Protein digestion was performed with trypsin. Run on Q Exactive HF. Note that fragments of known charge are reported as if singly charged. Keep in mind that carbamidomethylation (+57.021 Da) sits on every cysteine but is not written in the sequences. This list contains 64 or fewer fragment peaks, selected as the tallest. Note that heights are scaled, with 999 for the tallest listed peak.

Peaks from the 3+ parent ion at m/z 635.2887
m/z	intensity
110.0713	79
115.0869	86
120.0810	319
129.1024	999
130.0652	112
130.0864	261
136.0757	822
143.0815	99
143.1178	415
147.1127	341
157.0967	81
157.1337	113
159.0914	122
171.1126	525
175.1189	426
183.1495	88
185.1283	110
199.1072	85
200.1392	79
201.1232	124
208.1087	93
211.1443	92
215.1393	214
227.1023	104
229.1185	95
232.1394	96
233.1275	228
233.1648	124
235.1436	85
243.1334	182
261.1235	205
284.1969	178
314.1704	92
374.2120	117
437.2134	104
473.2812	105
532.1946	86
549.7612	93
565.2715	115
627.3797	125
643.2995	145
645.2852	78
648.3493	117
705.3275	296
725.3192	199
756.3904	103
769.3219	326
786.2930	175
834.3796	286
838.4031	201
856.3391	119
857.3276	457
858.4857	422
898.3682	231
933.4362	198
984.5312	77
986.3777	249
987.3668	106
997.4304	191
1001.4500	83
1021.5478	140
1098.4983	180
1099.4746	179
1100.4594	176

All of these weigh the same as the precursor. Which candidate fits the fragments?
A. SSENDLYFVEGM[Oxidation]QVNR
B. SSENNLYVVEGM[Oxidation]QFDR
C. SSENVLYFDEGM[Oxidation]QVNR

Option B. Count the b and y ions that match: 1 for A, 8 for B and 1 for C.

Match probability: 99%
Annotated peaks: y1 at 175.12; y3 at 437.21; y4 at 565.27; y6 at 769.32; y7 at 898.37; y8 at 997.43; b5 at 532.19; b6 at 645.29; y6-CH4SO at 705.33; y8-CH4SO at 933.44; immonium F at 120.08; immonium Y at 136.08